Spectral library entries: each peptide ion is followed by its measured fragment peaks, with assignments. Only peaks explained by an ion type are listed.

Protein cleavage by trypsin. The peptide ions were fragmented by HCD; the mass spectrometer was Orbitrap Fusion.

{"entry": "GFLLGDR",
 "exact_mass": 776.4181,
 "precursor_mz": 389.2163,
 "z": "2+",
 "mz_array": [86.097,112.087,120.081,158.092,175.119,177.102,199.181,205.097,227.175,273.120,286.140,290.146,330.141,347.168,443.226,460.252,573.336],
 "intensity_array": [59,5,76,15,64,100,14,23,3,8,3,4,16,42,7,55,41],
 "ion": ["L/I immonium","R-NH3 immonium","F immonium","y_1-NH3","y_1","a_2","LL-CO internal","b_2","LL internal","y_2-NH3","LGD internal","y_2","y_3-NH3","y_3","y_4-NH3","y_4","y_5"]}
How sure: probable